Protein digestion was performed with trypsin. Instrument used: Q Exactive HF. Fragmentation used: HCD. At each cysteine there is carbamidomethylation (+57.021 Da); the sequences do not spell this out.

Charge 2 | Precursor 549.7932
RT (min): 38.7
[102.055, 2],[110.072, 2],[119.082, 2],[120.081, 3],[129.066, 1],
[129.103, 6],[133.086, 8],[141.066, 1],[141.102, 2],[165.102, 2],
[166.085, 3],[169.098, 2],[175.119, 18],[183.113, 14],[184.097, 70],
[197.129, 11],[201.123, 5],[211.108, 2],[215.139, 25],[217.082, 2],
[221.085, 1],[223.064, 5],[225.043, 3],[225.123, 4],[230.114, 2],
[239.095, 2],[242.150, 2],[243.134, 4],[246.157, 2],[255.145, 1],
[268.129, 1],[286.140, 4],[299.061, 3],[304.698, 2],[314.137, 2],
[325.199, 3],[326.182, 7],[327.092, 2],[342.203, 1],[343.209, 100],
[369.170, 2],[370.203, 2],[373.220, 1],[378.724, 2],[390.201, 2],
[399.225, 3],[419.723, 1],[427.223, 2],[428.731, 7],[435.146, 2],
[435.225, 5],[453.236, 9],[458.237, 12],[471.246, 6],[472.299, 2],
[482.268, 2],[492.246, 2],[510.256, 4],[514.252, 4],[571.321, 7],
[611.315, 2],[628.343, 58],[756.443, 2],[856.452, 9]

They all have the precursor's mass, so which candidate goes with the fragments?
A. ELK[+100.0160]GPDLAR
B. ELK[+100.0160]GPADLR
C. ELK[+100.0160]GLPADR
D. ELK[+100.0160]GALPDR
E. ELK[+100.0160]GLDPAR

Candidate E: ELK[+100.0160]GLDPAR. Matched b and y fragment ions: 9 for A, 7 for B, 8 for C, 7 for D and 11 for E.

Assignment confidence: 0.90
Fragment assignments: 343.21 (y3+), 628.34 (y6+), 215.14 (a2+), 175.12 (y1+), 458.24 (y4+), 856.45 (y7+), 453.24 (b3-H2O+), 428.73 (y7++), 326.18 (y3-NH3+), 571.32 (y5+), 471.25 (b3+), 225.12 (b2-H2O+), 286.14 (internal K[+100.0160]G), 510.26 (b4-H2O+), 514.25 (internal K[+100.0160]GLD), 243.13 (b2+), 399.23 (internal LK[+100.0160]G), 325.20 (y3-H2O+), 102.06 (a1+), 427.22 (b7++), 611.32 (y6-NH3+), 246.16 (y2+), 141.10 (internal PA-CO), 169.10 (internal PA), 419.72 (y7-H2O++), 342.20 (internal LK[+100.0160])